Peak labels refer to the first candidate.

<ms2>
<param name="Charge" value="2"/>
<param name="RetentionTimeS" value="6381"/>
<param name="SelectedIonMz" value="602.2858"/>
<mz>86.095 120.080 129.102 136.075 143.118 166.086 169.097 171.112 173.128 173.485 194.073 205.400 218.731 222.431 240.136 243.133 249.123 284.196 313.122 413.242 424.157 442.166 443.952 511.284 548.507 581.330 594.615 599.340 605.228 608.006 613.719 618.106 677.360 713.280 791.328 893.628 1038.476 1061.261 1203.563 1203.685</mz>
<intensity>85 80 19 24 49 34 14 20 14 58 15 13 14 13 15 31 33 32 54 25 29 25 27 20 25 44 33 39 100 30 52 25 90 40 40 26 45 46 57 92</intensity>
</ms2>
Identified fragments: 166.086 y1 | 313.122 y2 | 442.166 y3 | 605.228 y4 | 791.328 y6 | 171.112 b2 | 284.196 b3 | 413.242 b4 | 599.340 b6 | 1038.476 b9 | 249.123 y2-CH4SO | 424.157 y3-H2O | 581.330 b6-H2O | 143.118 a2 | 1203.563 precursor | 243.133 internal LE | 86.095 imm(L/I) | 120.080 imm(F) | 136.075 imm(Y)
Best match: GLLESVYEM[+15.9949]F
P(correct): 99%
Mass error: +3.4 ppm; Source protein: DNA-dependent protein kinase catalytic subunit (PRKDC, P78527); Protein's organism: Homo sapiens; Neutral mass: 1202.557 Da; Residues whose order the peaks leave open: G1-L2, S5-V6

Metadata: The specimen is from Homo sapiens. Conditions of this sample: run type: fraction series; strain: SK-N-MC expressing HLA-A*02:01; material: cells; health: Ewing sarcoma; treatment: untreated; extract: HLA class I peptides (bb7.2 immunoprecipitation); fraction: 9. A protease was not used on the sample before the peptides were measured. Instrument = Orbitrap Fusion.